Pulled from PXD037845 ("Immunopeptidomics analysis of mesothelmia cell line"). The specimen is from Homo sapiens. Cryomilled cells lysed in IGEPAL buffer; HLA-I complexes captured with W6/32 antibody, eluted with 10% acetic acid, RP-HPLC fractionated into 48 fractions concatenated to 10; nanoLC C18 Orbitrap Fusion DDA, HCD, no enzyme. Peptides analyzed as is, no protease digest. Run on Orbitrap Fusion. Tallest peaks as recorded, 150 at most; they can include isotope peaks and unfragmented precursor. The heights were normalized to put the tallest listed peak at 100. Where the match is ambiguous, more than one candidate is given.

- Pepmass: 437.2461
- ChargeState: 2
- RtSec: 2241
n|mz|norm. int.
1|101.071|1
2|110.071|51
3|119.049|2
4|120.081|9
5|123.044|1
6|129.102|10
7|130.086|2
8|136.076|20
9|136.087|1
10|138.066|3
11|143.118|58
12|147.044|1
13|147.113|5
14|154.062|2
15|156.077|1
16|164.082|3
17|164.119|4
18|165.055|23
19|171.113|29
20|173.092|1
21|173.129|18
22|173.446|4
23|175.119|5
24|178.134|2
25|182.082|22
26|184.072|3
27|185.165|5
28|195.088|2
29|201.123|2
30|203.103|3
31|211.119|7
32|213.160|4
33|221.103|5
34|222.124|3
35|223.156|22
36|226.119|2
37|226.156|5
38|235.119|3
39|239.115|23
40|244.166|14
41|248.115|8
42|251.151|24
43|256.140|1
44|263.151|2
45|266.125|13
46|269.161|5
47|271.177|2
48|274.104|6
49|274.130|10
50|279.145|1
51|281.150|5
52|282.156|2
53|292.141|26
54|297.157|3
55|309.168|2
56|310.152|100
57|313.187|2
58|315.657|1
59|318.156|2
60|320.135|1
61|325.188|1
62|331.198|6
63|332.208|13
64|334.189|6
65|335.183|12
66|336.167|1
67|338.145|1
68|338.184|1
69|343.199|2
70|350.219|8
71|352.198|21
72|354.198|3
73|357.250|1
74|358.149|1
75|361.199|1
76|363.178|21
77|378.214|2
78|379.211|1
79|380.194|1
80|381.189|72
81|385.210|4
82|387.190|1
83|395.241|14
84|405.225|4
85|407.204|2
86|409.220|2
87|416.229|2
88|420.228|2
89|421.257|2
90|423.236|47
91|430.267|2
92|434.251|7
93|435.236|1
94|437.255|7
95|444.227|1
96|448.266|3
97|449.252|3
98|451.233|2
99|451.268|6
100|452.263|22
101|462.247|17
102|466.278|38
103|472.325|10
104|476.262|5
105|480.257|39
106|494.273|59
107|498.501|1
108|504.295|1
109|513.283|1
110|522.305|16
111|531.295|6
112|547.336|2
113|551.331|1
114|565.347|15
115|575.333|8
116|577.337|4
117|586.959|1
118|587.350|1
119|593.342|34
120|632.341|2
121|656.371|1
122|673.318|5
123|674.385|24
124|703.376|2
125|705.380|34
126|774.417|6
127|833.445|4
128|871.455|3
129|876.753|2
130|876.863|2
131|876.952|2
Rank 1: VAATHIVY
Match confidence: near certain, 99%
Competing matches: none close
Precursor mass error: +2.3 ppm
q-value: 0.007
Taxon: Homo sapiens
Order taken from the database: none
Labelled peaks:
182.082 y1 +Y
281.150 y2 +V
531.295 y4 +HI
632.341 y5 +T
703.376 y6 +A
774.417 y7 +A
171.113 b2 +VA
343.199 b4 +AT
480.257 b5 +H
593.342 b6 +I
513.283 y4-H2O
325.188 b4-H2O
462.247 b5-H2O
575.333 b6-H2O
143.118 a2
452.263 a5
565.347 a6
292.141 int(ATH-H2O)
310.152 int(ATH)
334.189 int(THI-H2O)
350.219 int(HIV)
352.198 int(THI)
381.189 int(AATH)
423.236 int(ATHI)
451.268 int(THIV)
110.071 H immonium
136.076 Y immonium